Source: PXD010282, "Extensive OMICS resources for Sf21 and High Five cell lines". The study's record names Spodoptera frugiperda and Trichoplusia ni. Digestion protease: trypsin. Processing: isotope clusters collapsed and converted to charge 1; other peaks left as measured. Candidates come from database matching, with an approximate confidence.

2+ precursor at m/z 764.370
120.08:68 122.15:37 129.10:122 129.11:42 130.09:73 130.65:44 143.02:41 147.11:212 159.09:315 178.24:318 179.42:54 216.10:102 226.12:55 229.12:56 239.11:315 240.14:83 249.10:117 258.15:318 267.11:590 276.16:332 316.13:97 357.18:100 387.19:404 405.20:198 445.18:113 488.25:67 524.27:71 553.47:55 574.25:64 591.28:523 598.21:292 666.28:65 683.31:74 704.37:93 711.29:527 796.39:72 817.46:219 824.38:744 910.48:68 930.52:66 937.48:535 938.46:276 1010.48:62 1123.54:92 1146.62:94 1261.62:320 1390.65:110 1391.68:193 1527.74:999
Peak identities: 147.11 [y1]; 276.16 [y2]; 405.20 [y3]; 591.28 [y4]; 704.37 [y5]; 817.46 [y6]; 930.52 [y7]; 1146.62 [y9]; 1261.62 [y10]; 1390.65 [y11]; 267.11 [b2]; 598.21 [b5]; 711.29 [b6]; 824.38 [b7]; 937.48 [b8]; 1123.54 [b9]; 129.10 [y1-18]; 130.09 [y1-17]; 258.15 [y2-18]; 387.19 [y3-18]; 574.25 [y4-17]; 249.10 [b2-18]; 239.11 [a2]; 796.39 [a7]; 1527.74 [parent]; 229.12 [DI internal]; 316.13 [WE internal]; 159.09 [imm. W]
Possible sequences:
#1 HEDTDILLWEEK - 99%
Modifications: none | Monoisotopic mass: 1526.7253 Da | Matched intensity: 80% | Bonds covered: 10 of 11 | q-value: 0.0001 | Observed mass: 1526.725 Da | Residues the ladder does not order: T4-D5